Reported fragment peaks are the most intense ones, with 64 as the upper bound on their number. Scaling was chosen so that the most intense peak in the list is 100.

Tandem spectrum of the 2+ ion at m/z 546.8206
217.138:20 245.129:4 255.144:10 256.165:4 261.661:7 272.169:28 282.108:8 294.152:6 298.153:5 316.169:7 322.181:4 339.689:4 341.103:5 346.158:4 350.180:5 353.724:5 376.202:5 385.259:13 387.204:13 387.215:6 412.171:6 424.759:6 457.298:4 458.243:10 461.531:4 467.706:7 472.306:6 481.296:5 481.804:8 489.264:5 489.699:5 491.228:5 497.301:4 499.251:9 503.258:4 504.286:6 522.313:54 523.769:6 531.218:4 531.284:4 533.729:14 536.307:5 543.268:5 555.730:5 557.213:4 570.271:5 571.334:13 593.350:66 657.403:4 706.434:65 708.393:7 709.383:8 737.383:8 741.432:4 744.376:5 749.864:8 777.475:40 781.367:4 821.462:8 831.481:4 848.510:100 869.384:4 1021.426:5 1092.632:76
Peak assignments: 272.169 -> y2 | 385.259 -> y3 | 522.313 -> y4 | 593.350 -> y5 | 706.434 -> y6 | 353.724 -> y6^2 | 777.475 -> y7 | 848.510 -> y8 | 424.759 -> y8^2 | 481.296 -> y9^2 | 245.129 -> b2 | 316.169 -> b3 | 387.204 -> b4 | 571.334 -> b6 | 708.393 -> b7 | 821.462 -> b8 | 255.144 -> y2-17 | 831.481 -> y8-17 | 298.153 -> b3-18 | 217.138 -> a2 | 1092.632 -> precursor | 256.165 -> int IAA
Proposed sequence: MIAALAHLPR (0.99)
Chemical formula: C49H85N15O11S
Precursor error: -0.7 ppm
Backbone bonds with an ion: 8 of 9
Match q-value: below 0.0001
Protein: Conserved hypothetical membrane protein (CCNA_02920, A0A0H3CB05)
Protein's organism: Caulobacter vibrioides

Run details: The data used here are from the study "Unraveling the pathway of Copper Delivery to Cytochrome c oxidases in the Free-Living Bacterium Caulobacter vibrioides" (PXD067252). The sample originates from Caulobacter vibrioides NA1000. Sample details: strain: NA1000; material: whole cells. The enzyme used for digestion was trypsin. The peptides were measured on timsTOF Pro.